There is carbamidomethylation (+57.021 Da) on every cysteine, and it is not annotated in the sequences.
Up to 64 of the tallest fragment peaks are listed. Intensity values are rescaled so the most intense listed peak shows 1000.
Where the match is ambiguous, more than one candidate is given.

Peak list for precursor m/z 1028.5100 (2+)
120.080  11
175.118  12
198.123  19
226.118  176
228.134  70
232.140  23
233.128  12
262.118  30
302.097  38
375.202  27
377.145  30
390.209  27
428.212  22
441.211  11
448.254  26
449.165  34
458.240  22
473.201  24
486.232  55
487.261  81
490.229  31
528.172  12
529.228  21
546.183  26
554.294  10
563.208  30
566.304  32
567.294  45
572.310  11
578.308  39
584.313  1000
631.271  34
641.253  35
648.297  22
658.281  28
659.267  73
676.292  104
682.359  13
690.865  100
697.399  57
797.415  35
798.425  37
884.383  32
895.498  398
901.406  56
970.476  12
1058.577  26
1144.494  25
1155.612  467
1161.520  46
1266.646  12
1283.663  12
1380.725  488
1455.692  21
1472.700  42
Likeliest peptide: LNFDGEPQPYPTLPPGTGR (99%)
PTMs: none
Calculated mass: 2055.0062 Da
Bond coverage: 13 of 18
Source protein: von Hippel-Lindau disease tumor suppressor (VHL, P40337)
Observed mass: 2055.005 Da
Annotation:
584.313: y6
1380.725: y13
1155.612: y11
895.498: y9
226.118: internal PQ
676.292: b6
690.865: y13(2+)
487.261: y5
659.267: b6-NH3
228.134: b2
697.399: y7
901.406: b8
486.232: internal PQPY
1161.520: b10
1472.700: b13
578.308: y11(2+)
302.097: internal DGE
449.165: internal FDGE
884.383: b8-NH3
566.304: y6-H2O
490.229: b4
377.145: internal NFD
262.118: internal NF
658.281: b6-H2O
375.202: b3
390.209: y4
448.254: y9(2+)
1144.494: b10-NH3
473.201: b4-NH3
232.140: y2
648.297: a6
198.123: internal PQ-CO
682.359: y13-NH3(2+)
175.118: y1
1283.663: y12
1266.646: y12-NH3
572.310: internal PYPTL
120.080: imm. F

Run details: Species of origin: Homo sapiens. Peptides were fragmented with HCD.